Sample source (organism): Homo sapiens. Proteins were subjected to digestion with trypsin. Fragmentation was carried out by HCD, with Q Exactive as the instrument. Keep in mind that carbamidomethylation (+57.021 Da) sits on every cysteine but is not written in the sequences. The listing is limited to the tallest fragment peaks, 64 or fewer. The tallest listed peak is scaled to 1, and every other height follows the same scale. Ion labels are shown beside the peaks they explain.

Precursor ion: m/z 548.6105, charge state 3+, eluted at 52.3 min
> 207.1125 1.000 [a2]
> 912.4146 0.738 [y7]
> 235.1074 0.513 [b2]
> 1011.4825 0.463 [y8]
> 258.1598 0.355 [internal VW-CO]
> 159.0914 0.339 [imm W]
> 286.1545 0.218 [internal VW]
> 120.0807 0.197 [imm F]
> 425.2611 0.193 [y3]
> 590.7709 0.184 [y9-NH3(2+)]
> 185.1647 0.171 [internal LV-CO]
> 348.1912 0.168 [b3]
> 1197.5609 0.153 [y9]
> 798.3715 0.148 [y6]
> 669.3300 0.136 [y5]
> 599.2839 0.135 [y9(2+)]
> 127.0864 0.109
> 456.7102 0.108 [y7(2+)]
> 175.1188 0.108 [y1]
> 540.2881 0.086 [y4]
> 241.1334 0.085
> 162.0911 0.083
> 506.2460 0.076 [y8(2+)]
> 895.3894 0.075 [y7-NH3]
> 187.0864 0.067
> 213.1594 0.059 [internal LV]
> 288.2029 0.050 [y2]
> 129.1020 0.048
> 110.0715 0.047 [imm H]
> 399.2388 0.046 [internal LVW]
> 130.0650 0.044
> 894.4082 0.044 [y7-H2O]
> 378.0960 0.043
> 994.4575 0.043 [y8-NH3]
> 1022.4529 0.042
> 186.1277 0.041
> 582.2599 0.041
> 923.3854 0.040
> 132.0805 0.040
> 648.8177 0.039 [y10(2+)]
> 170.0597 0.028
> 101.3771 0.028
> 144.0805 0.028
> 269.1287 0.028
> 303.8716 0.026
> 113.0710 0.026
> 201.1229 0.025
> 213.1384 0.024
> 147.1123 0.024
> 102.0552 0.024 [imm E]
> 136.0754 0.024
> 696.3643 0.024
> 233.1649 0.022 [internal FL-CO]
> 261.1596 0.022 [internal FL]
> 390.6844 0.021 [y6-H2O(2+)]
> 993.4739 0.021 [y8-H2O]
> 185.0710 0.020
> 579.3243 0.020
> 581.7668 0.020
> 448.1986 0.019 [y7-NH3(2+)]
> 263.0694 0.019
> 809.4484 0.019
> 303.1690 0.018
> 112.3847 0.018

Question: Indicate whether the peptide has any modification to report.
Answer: No.

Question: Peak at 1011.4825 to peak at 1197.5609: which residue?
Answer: Gap 186.0784: tryptophan (W), residue mass 186.0793.

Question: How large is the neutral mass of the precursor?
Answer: From (m/z − 1.00728) × 3 we get 1642.810 Da.

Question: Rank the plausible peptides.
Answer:
#1 SFLVWVNEEDHLR: 0.99

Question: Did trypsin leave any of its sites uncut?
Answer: Count: 0.

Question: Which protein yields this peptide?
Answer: Creatine kinase M-type (CKM, P06732), residues 224 to 236.

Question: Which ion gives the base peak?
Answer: m/z 207.1125 is a2: the first 2 residues (SF), charge 1+, minus CO.